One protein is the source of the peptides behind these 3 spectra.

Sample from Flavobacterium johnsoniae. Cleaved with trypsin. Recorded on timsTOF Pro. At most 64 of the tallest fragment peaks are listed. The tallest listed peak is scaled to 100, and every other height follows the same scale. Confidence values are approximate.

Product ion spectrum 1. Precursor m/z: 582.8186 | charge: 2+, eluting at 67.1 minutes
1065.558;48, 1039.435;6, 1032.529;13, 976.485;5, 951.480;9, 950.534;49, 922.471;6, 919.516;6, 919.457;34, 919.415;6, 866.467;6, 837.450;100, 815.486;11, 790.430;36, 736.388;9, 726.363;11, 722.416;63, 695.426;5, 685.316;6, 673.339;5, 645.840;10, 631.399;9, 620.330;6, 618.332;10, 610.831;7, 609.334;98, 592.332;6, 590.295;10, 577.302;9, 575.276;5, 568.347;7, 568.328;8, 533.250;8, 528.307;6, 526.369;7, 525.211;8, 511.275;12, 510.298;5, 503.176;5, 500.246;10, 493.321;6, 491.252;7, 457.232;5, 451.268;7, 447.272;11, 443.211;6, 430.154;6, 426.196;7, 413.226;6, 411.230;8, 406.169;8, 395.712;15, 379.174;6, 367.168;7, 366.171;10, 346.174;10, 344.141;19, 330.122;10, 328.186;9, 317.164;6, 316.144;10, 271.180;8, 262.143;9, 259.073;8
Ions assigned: y_5 = 609.334; y_6 +I = 722.416; y_7 +D = 837.450; y_8 +L = 950.534; y_9 +N(+0.98) = 1065.558; b_3 +VN(+0.98)L = 328.186; b_4 +D = 443.211; internal N(+0.98)LDI = 457.232
Call: VN(+0.98)LDIYLASR
Assignment confidence: 0.99

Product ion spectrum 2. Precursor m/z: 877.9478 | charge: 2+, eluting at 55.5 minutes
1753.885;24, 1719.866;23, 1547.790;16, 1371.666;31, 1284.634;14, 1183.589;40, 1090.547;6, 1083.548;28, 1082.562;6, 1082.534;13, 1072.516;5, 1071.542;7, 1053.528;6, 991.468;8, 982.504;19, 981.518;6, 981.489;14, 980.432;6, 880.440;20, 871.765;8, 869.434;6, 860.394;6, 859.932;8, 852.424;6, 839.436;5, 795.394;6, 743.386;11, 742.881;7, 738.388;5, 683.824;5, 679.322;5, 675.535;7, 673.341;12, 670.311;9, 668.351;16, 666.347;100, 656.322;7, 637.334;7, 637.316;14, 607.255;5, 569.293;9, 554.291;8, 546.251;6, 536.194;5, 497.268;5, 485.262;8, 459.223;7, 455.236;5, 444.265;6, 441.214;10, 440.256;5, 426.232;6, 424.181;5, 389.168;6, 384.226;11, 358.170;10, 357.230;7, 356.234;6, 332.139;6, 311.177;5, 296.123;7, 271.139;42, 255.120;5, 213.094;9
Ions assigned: y_5 = 569.293; y_6 +P = 666.347; y_8 +DV = 880.440; y_9 +T = 981.489; y_10 +T = 1082.534; y_11 +T = 1183.589; y_12 +T = 1284.634; y_13 +S = 1371.666; y_14++ +I = 742.881; b_3 +GNV = 271.139; b_4 +I = 384.226; b_7 +STT = 673.341; b_6-H2O = 554.291; b_7-NH3 = 656.322; b_11-H2O = 1071.542; b_11-NH3 = 1072.516; precursor-NH3++ = 869.434; y_14++ iso1 = 743.386
Call: GNVISTTTTDVPTSFSK
Assignment confidence: 0.99

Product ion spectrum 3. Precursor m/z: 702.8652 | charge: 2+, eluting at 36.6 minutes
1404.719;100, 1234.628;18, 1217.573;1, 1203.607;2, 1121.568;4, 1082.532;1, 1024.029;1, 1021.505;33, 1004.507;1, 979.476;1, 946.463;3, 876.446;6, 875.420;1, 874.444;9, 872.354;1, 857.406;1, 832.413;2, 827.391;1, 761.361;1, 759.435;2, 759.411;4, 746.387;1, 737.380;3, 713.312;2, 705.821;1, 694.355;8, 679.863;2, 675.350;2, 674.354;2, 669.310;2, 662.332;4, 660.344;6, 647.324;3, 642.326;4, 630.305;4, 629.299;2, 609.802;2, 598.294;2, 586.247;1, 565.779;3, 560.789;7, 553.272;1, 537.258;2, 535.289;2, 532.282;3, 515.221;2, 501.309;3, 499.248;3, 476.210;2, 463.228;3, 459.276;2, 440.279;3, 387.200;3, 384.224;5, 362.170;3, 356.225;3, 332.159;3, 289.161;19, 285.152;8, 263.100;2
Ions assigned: y_2 +NR = 289.161; y_4 +KD = 532.282; y_5 +Q = 660.344; y_6 +V = 759.411; y_7 +D = 874.444; y_8 +F = 1021.505; y_9++ +V = 560.789; y_10 +N = 1234.628; y_11++ +I = 674.354; b_3 +GIN = 285.152; b_4 +V = 384.224; y_5-H2O = 642.326; y_7-NH3 = 857.406; y_10-NH3 = 1217.573; b_6-NH3 = 629.299; precursor-NH3++ = 694.355; precursor = 1404.719; internal VFD = 362.170; internal NVFD = 476.210
Call: GINVFDVQKDNR
Assignment confidence: 0.99

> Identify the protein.
Porin (SAMN05444388_101124, A0A1M5FVJ1).

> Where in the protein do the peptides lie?
GINVFDVQKDNR (36-47), VNLDIYLASR (123-132), GNVISTTTTDVPTSFSK (314-330).

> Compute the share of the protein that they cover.
8%, that is 39 of 483 residues.